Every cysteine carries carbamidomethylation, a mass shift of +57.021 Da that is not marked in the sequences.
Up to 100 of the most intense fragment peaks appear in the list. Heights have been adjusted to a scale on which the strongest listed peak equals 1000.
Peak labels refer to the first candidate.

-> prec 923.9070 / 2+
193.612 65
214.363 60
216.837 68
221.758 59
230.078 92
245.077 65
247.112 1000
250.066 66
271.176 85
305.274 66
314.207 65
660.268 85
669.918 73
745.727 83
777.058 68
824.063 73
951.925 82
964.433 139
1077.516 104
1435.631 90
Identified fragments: 247.112 y_2, 964.433 b_8, 1077.516 b_9, 1435.631 b_13-H2O, 245.077 DE internal
Interpretation: KDIFTDDELSSDSFPM
Confidence: tentative
Measured neutral mass: 1845.799 Da

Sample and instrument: The sample comes from Caenorhabditis elegans. Recorded for this sample: strain: syp-4::ha(ie29); gfp::cosa-1(meIs8); genotype: HA-tagged SYP-4, GFP-tagged COSA-1; material: meiotic nuclei from germline; time: young adult (48 hours after L1); medium: peptone-enriched nematode growth medium with E. coli OP50; treatment: bait: anti-HA antibody (SYP-4::HA); extract: anti-HA immunoprecipitation, in-gel digestion. The digesting enzyme was chymotrypsin.